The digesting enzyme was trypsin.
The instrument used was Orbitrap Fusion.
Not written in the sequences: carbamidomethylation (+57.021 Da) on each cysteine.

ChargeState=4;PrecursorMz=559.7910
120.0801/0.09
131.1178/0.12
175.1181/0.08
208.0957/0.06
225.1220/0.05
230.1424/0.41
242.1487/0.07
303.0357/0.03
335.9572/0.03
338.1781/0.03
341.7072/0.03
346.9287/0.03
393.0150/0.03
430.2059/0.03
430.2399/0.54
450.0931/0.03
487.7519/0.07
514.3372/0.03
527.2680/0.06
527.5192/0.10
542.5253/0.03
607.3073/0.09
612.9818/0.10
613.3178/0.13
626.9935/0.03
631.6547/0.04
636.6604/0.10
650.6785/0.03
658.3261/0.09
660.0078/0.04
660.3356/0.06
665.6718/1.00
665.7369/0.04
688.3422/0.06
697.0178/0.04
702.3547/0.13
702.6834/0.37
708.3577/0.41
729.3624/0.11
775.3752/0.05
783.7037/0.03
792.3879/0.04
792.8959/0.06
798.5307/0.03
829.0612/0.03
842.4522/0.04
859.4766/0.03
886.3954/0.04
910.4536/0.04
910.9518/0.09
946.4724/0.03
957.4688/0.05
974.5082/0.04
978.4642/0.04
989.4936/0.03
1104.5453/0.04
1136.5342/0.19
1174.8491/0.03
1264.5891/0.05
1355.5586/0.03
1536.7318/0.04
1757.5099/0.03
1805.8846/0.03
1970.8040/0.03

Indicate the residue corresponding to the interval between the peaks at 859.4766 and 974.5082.
Observed 115.0316, residue mass 115.0269, matched to aspartate (D).

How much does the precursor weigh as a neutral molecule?
It is 2235.135 Da, since (m/z − 1.00728) × 4 gives that value.

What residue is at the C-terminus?
R (arginine).

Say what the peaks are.
immonium F (120.0801), y1 (175.1181), b2-NH3 (225.1220), y3^2 (230.1424), b2 (242.1487), y5^2 (338.1781), y7^2 (430.2399), y8^2 (487.7519), y15^3 (612.9818), y15^3 isotope (613.3178), y16^3 (636.6604), y5-NH3 (658.3261), y17^3 (665.6718), y18^3 (708.3577), y6-NH3 (729.3624), y13^2 (792.3879), y13^2 isotope (792.8959), y7-NH3 (842.4522), y7 (859.4766), y15-NH3^2 (910.4536), y8-NH3 (957.4688), y8 (974.5082), y17-NH3^2 (989.4936), y9-NH3 (1104.5453)

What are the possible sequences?
IQSAPRFESVFDLATDRQR
P(correct): 99%

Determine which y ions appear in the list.
y1, y3, y5, y7, y8, y13, y15, y16, y17 and y18.

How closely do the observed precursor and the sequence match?
theoretical_mz=559.7922; error=-2.1 ppm.

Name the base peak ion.
That's y17^3 at m/z 665.6718, in other words the last 17 residues (SAPRFESVFDLATDRQR), charge 3+.

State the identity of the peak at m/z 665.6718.
m/z 665.6718 = y17^3; the last 17 residues (SAPRFESVFDLATDRQR), charge 3+.